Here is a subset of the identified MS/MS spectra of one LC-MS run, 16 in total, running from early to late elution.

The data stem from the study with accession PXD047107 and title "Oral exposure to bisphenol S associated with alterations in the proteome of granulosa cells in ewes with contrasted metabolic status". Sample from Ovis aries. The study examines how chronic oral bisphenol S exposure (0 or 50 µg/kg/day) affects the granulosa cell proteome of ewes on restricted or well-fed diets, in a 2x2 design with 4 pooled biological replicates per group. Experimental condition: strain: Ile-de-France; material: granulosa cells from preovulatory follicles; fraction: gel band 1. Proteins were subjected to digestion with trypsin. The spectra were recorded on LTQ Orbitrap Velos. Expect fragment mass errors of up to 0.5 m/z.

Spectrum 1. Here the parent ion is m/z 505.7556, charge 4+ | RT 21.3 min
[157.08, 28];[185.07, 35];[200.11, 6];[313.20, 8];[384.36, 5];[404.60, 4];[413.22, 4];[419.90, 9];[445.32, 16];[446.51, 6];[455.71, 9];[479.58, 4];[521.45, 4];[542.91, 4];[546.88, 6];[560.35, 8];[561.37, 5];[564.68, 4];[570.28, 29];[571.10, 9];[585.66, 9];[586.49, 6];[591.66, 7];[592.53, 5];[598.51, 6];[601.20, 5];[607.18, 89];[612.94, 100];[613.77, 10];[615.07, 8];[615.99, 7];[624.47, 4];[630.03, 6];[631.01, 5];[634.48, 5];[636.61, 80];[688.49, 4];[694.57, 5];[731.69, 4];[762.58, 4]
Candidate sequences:
- LAQALHEM[+15.9949]REQHDAQVK [0.99]
Error: -1.1 ppm
Explained intensity: 61%
Backbone bonds with an ion: 11 of 16
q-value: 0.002
Ions assigned: {"y(15)+++": 612.94, "y(16)+++": 636.61, "b(2)": 185.07, "y(14)+++": 570.28, "a(2) or b(3)++": 157.08, "y(4)": 445.32, "b(8)++": 455.71, "y(10)+++": 419.90, "y(5)": 560.35, "b(3)": 313.20, "y(4) isotope": 446.51, "b(10)++": 598.51, "b(6)": 634.48, "b(4)": 384.36, "y(12)++": 762.58}

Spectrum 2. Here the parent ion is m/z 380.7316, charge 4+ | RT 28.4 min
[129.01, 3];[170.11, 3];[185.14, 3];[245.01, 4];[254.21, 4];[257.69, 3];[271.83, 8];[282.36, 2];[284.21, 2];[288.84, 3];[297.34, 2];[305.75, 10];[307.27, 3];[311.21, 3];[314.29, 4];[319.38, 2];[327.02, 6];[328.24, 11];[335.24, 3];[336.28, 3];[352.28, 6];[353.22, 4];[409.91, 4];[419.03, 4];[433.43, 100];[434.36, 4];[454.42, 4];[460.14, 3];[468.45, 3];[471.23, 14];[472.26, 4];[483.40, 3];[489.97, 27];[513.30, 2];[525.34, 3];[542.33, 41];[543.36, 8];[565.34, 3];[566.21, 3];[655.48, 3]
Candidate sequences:
- KVENALIRPINPR [0.90]
Error: -1.4 ppm
Explained intensity: 66%
Backbone bonds with an ion: 3 of 12
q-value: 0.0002
Ions assigned: {"y(7)++": 433.43, "b(5)": 542.33, "y(8)++": 489.97, "b(4)": 471.23, "b(6)++": 328.24, "b(5)++": 271.83, "b(5) isotope": 543.36, "b(4) isotope": 472.26, "b(6)": 655.48}

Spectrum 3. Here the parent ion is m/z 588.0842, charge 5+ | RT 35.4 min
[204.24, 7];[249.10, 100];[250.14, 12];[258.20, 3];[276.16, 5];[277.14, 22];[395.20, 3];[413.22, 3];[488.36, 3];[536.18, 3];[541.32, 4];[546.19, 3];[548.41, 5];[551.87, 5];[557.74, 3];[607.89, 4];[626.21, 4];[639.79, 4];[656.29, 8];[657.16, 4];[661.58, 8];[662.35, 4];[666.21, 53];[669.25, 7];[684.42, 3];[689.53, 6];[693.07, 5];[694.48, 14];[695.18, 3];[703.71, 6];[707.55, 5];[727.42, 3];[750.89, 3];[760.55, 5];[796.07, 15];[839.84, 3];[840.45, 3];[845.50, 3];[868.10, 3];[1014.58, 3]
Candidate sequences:
- YIC[+57.0215]DHQDALSSKLKEC[+57.0215]C[+57.0215]DKPVLEK [0.90]
Error: -1.1 ppm
Explained intensity: 45%
Backbone bonds with an ion: 4 of 23
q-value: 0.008
Ions assigned: {"a(2)": 249.10, "b(2)": 277.14, "y(20)+++": 796.07, "y(11)-H2O++": 694.48, "y(2)": 276.16, "y(2)-H2O": 258.20, "y(4)": 488.36}

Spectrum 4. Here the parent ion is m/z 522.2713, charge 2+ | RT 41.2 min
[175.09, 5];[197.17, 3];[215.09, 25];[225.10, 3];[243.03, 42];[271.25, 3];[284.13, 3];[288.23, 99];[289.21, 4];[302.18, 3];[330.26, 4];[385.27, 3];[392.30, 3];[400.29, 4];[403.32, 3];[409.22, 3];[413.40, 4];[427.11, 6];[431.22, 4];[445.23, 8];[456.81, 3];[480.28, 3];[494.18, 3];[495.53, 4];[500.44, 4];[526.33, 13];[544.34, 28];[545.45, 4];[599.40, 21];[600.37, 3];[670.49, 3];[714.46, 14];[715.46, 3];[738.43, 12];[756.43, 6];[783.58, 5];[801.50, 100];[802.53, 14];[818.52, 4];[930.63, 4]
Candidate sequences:
- LESDVPDLR [0.99]
Error: -1.4 ppm
Explained intensity: 87%
Backbone bonds with an ion: 8 of 8
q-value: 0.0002
Ions assigned: {"y(7)": 801.50, "y(2)": 288.23, "b(2)": 243.03, "b(5)": 544.34, "a(2)": 215.09, "y(5)": 599.40, "y(6)": 714.46, "y(7) isotope": 802.53, "b(5)-H2O": 526.33, "b(7)-H2O": 738.43, "b(4)": 445.23, "b(7)": 756.43, "y(1)": 175.09, "b(3)": 330.26, "b(5) isotope": 545.45, "y(4)": 500.44, "y(8)": 930.63, "a(3)": 302.18, "y(3)-H2O": 385.27, "y(6) isotope": 715.46, "y(2)-NH3": 271.25, "y(5) isotope": 600.37, "y(3)": 403.32}

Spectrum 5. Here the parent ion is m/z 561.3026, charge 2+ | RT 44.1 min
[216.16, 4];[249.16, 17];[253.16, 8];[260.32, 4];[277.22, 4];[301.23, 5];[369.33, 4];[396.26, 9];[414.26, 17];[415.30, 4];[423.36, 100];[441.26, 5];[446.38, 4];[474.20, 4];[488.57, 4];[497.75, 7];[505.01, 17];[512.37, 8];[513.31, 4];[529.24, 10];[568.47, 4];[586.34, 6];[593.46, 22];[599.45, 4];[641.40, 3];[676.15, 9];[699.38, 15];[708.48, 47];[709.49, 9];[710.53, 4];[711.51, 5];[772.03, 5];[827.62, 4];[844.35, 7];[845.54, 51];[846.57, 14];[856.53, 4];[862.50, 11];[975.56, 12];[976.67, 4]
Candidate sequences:
- LYHDFSVLK [0.99]
Error: -0.9 ppm
Explained intensity: 75%
Backbone bonds with an ion: 7 of 8
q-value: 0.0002
Ions assigned: {"y(7)++": 423.36, "y(7)": 845.54, "y(6)": 708.48, "y(5)": 593.46, "y(8)++": 505.01, "b(3)": 414.26, "a(2)": 249.16, "y(7) isotope": 846.57, "b(8)": 975.56, "b(7)": 862.50, "b(4)": 529.24, "b(3)-H2O": 396.26, "y(6) isotope": 709.49, "y(2)": 260.32, "y(4)": 446.38, "b(8) isotope": 976.67, "b(3) isotope": 415.30, "b(2)": 277.22, "y(7)-H2O": 827.62}

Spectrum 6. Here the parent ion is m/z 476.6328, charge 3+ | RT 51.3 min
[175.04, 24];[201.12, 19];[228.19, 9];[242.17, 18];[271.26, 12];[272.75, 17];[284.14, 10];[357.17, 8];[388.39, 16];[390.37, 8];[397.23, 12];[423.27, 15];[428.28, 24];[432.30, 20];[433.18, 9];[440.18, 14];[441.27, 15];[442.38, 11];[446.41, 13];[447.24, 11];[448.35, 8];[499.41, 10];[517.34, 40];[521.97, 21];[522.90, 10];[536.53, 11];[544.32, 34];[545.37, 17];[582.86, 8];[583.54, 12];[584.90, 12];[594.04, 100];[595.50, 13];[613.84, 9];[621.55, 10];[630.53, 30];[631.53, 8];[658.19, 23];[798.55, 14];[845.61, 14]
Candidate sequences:
- LKDILSQLEIKK [0.99]
Error: +0.5 ppm
Explained intensity: 44%
Backbone bonds with an ion: 7 of 11
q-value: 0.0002
Ions assigned: {"y(10)++": 594.04, "y(4)": 517.34, "y(5)": 630.53, "y(11)++": 658.19, "y(3)": 388.39, "y(7)++": 423.27, "y(7)": 845.61, "b(7)": 798.55, "b(5)": 583.54, "y(9)++": 536.53, "y(4)-H2O": 499.41, "y(5) isotope": 631.53, "b(3)": 357.17}

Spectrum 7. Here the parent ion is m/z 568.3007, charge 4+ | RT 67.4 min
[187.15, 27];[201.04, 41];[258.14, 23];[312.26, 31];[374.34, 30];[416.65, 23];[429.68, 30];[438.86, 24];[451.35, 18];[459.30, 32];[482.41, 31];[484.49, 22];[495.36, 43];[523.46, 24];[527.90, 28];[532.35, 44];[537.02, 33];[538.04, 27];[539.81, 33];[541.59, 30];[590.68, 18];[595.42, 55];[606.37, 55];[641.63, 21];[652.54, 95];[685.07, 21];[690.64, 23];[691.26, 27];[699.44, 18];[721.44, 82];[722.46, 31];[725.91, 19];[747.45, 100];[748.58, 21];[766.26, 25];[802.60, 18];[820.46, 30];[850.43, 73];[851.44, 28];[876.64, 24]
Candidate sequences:
- AEFKNETFNVTLEPLSFKR [0.99]
Error: -0.3 ppm
Explained intensity: 45%
Backbone bonds with an ion: 9 of 18
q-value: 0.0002
Ions assigned: {"y(6)": 747.45, "y(11)++": 652.54, "y(10)++": 595.42, "y(8)++": 495.36, "b(2)": 201.04, "y(4) or y(9)-H2O++": 537.02, "b(7)": 820.46, "b(9)++": 541.59, "y(6)++": 374.34, "y(7)++": 438.86, "y(7)": 876.64, "b(8)++ or y(12)+++": 484.49, "b(11)++ or y(16)+++": 641.63, "y(6) isotope": 748.58, "y(12)++": 725.91, "b(18)+++": 699.44, "b(10)++": 590.68}

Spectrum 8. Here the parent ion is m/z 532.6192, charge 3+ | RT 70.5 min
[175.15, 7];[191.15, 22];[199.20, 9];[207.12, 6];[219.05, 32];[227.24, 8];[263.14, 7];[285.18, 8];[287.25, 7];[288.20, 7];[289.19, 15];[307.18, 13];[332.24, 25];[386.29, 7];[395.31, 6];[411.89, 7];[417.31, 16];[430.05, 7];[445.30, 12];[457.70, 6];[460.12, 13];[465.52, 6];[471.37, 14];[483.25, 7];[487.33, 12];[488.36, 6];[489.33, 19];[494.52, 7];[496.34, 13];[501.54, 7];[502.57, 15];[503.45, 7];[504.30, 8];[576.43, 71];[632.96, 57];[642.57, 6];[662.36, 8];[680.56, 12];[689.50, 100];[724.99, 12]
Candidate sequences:
- FALLGEDGEKTFLR [0.99]
Error: +0.2 ppm
Explained intensity: 63%
Backbone bonds with an ion: 7 of 13
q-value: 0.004
Ions assigned: {"y(12)++": 689.50, "y(10)++": 576.43, "y(11)++": 632.96, "b(2)": 219.05, "b(3)": 332.24, "a(2)": 191.15, "b(5)": 502.57, "y(12)+++": 460.12, "b(4)": 445.30, "y(13)++": 724.99, "y(12)-H2O++": 680.56, "y(1)": 175.15, "b(5) isotope": 503.45, "y(8)++": 483.25, "b(9)-H2O++": 457.70}

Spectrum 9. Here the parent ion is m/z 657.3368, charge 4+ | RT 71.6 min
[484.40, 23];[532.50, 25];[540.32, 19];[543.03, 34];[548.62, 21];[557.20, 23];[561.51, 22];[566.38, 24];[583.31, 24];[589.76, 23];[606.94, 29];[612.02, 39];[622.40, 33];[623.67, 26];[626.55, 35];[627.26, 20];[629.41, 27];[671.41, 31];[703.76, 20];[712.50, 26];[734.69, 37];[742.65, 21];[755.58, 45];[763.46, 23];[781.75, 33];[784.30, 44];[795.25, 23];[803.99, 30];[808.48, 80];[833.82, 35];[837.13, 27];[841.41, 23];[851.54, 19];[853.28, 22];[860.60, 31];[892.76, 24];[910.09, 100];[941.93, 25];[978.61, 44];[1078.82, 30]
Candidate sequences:
- KNDLSLHPDETSDRLEMIFIPR [0.90]
Error: -1.5 ppm
Explained intensity: 32%
Backbone bonds with an ion: 6 of 21
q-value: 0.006
Ions assigned: {"y(15)++": 910.09, "b(7)": 808.48, "y(16)++": 978.61, "y(21)+++": 833.82, "b(6)": 671.41, "y(18)++": 1078.82, "y(13)++": 803.99, "y(4)": 532.50, "b(5)-H2O": 540.32}

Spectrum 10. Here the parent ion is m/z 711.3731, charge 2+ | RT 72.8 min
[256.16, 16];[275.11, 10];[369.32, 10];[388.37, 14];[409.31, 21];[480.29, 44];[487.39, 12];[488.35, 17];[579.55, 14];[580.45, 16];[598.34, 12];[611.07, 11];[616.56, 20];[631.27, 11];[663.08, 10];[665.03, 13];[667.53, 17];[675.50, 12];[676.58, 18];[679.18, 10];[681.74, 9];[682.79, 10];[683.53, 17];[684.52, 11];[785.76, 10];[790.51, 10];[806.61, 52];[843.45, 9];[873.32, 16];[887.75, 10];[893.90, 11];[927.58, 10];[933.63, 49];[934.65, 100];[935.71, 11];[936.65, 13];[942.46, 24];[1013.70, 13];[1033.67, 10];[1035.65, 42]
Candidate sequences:
- DGTLTQLNVAFSR [0.99]
Error: +0.4 ppm
Explained intensity: 56%
Backbone bonds with an ion: 6 of 12
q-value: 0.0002
Ions assigned: {"y(8)": 934.65, "y(7)": 806.61, "y(4)": 480.29, "y(9)": 1035.65, "b(9)": 942.46, "y(3)": 409.31, "b(6) or y(11)-H2O++": 616.56, "b(5)": 488.35, "b(3)-H2O": 256.16, "y(5)": 579.55, "b(10)": 1013.70, "b(6)-H2O": 598.34, "y(6)-H2O": 675.50, "y(8) isotope": 935.71, "b(4)-H2O": 369.32, "b(8)": 843.45}

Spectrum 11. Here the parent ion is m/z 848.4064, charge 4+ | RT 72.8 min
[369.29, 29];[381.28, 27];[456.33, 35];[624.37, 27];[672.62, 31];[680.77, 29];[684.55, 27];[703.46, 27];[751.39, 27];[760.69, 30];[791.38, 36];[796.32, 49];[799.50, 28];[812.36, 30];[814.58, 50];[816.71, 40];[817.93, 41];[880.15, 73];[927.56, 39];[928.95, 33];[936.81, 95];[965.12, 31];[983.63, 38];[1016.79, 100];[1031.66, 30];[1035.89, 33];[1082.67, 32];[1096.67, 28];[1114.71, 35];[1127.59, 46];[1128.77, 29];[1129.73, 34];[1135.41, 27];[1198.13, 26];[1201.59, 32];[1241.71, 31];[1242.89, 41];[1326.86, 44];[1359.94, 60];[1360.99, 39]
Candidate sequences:
- KPPDADGC[+57.0215]LHADPDLGVLC[+57.0215]PTGC[+57.0215]QLQDTLVK [0.90]
Error: -2.6 ppm
Explained intensity: 40%
Backbone bonds with an ion: 5 of 30
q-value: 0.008
Ions assigned: {"b(19)++": 1016.79, "b(18)++": 936.81, "b(17)++": 880.15, "y(12)": 1359.94, "y(7) or b(23)+++": 816.71, "y(12) isotope": 1360.99, "b(18)-H2O++ or y(8)-NH3": 927.56, "y(13)++": 760.69, "y(12)++": 680.77, "y(7)-NH3": 799.50, "b(6)": 624.37, "y(6)": 703.46, "b(22)-H2O++ or b(22)-NH3++": 1135.41}

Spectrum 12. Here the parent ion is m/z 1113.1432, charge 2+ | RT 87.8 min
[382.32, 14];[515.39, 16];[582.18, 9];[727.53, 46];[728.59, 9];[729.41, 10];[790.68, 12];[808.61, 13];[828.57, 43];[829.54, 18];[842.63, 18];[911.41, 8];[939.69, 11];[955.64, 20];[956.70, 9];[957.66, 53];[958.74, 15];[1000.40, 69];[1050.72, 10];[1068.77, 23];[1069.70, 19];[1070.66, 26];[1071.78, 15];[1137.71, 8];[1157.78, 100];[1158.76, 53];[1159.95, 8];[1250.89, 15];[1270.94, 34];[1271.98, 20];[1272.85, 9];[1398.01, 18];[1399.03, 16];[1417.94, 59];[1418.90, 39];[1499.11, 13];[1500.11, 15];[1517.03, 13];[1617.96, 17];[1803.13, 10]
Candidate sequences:
- LLPVGQTVFISIETPDGVLVK [0.99]
Error: -0.0 ppm
Explained intensity: 90%
Backbone bonds with an ion: 12 of 20
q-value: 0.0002
Ions assigned: {"y(11)": 1157.78, "y(19)++": 1000.40, "y(13)": 1417.94, "y(11) isotope": 1158.76, "y(9)": 957.66, "y(7)": 727.53, "y(8)": 828.57, "y(13) isotope": 1418.90, "y(12)": 1270.94, "y(10)": 1070.66, "b(10)": 1068.77, "b(9)": 955.64, "y(12) isotope": 1271.98, "b(10) isotope": 1069.70, "b(13)": 1398.01, "y(8) isotope": 829.54, "y(15)": 1617.96, "b(13) isotope": 1399.03, "y(5)": 515.39, "y(10) isotope": 1071.78, "b(12)-H2O": 1250.89, "y(9) isotope": 958.74, "b(8)": 808.61, "b(14)": 1499.11, "y(14)": 1517.03, "b(8)-H2O": 790.68, "y(9)-H2O": 939.69, "b(10)-H2O": 1050.72, "y(17)": 1803.13, "b(9) isotope": 956.70, "y(7) isotope": 728.59, "b(11)-H2O": 1137.71}

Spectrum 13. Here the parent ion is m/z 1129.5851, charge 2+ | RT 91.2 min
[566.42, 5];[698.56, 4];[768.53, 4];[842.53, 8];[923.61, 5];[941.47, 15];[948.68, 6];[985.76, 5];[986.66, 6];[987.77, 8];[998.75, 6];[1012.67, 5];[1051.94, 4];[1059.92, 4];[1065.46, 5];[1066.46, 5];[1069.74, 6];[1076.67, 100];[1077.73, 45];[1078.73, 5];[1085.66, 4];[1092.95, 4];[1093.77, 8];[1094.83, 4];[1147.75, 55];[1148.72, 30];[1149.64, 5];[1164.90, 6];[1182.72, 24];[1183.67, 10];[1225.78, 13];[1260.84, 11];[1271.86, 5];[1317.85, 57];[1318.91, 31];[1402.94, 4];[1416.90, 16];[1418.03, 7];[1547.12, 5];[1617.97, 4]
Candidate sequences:
- IVEGQDAEVGLAPWQVMLFR [0.90]
Error: -0.4 ppm
Explained intensity: 78%
Backbone bonds with an ion: 6 of 19
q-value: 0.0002
Ions assigned: {"y(8)": 1076.67, "y(11)": 1317.85, "y(9)": 1147.75, "y(8) isotope": 1077.73, "y(11) isotope": 1318.91, "y(9) isotope": 1148.72, "b(12)": 1182.72, "y(12)": 1416.90, "b(9)": 941.47, "y(10)": 1260.84, "b(12) isotope": 1183.67, "b(8)": 842.53, "b(11)-H2O": 1093.77, "y(12) isotope": 1418.03, "b(9)-H2O": 923.61, "y(4)": 566.42, "b(11)-H2O isotope": 1094.83}

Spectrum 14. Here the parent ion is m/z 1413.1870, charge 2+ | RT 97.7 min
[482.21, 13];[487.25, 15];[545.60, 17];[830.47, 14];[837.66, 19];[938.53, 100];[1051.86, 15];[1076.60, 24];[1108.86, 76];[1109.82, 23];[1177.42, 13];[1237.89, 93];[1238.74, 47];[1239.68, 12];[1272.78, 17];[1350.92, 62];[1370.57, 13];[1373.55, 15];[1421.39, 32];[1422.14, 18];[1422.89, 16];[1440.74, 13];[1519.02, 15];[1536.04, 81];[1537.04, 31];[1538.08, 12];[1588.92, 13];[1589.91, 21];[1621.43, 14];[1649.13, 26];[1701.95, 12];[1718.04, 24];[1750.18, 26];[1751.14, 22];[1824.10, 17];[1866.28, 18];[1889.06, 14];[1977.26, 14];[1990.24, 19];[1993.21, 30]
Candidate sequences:
- YGGGFYSTQDTINAIEGLTEYSLLGR [0.99]
Error: +1.4 ppm
Explained intensity: 73%
Backbone bonds with an ion: 12 of 25
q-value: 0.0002
Ions assigned: {"y(8)": 938.53, "y(11)": 1237.89, "y(14)": 1536.04, "y(10)": 1108.86, "y(12)": 1350.92, "y(11) isotope": 1238.74, "y(14) isotope": 1537.04, "y(18)": 1993.21, "y(16)": 1750.18, "y(15)": 1649.13, "b(16)": 1718.04, "b(10)": 1076.60, "y(10) isotope": 1109.82, "y(16) isotope": 1751.14, "y(7)": 837.66, "y(13)": 1422.14, "y(5)": 545.60, "b(12)-H2O": 1272.78, "y(14)-NH3": 1519.02, "y(9)": 1051.86, "b(15)": 1588.92}

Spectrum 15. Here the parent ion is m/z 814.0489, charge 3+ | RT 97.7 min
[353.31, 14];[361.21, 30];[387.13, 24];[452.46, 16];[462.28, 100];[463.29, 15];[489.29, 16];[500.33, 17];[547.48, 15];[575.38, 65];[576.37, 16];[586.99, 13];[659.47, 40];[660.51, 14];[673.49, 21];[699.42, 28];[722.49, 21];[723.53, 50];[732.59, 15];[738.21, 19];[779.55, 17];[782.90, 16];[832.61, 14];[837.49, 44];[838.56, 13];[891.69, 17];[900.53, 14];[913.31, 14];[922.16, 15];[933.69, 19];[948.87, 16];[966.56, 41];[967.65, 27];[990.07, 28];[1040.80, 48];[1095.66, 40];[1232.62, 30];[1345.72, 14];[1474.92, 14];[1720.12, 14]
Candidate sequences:
- IFDLGLGDDDGNLEEDFITWR [0.99]
Error: +0.8 ppm
Explained intensity: 70%
Backbone bonds with an ion: 10 of 20
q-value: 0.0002
Ions assigned: {"y(3)": 462.28, "y(4)": 575.38, "b(19)++": 1040.80, "y(6)": 837.49, "y(7)": 966.56, "y(8)": 1095.66, "b(6)": 659.47, "y(2)": 361.21, "b(12)": 1232.62, "b(7)-NH3": 699.42, "b(18)++": 990.07, "y(7) isotope": 967.65, "y(5)": 722.49, "b(13)++": 673.49, "b(17)++": 933.69, "b(14)++": 738.21, "y(15)++": 891.69, "y(4) isotope": 576.37, "b(4)": 489.29, "y(3) isotope": 463.29, "b(13)": 1345.72, "b(6) isotope": 660.51, "y(6) isotope": 838.56}

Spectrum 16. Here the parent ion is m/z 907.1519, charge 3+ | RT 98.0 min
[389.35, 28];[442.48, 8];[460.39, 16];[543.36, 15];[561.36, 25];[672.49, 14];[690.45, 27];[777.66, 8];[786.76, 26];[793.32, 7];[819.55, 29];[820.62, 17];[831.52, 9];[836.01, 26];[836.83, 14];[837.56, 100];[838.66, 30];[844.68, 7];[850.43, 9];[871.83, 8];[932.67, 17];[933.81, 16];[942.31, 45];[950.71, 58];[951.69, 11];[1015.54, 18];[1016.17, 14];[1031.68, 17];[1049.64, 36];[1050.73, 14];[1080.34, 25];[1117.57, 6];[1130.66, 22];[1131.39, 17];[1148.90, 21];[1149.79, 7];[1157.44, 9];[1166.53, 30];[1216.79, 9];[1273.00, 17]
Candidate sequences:
- VKEDEDDKTVLDLAVVLFETATLR [0.90]
Error: +0.4 ppm
Explained intensity: 86%
Backbone bonds with an ion: 10 of 23
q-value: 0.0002
Ions assigned: {"y(7)": 837.56, "y(8)": 950.71, "b(17)++": 942.31, "y(9)": 1049.64, "b(21)++": 1166.53, "y(7) isotope": 838.66, "y(7)-H2O": 819.55, "y(3)": 389.35, "y(6)": 690.45, "b(15)++": 836.01, "b(14)++": 786.76, "y(5)": 561.36, "b(19)++": 1080.34, "b(20)++ or y(10)-H2O": 1130.66, "y(10)": 1148.90, "b(18)++": 1015.54, "y(7)-H2O isotope": 820.62, "y(8)-H2O": 932.67, "y(9)-H2O": 1031.68, "y(4)": 460.39, "y(5)-H2O": 543.36, "y(6)-H2O": 672.49, "y(9) isotope": 1050.73, "y(8) isotope": 951.69, "b(21)-H2O++": 1157.44, "b(22)++": 1216.79, "b(7)": 831.52, "y(4)-H2O": 442.48, "b(14)-H2O++": 777.66, "y(10) isotope": 1149.79}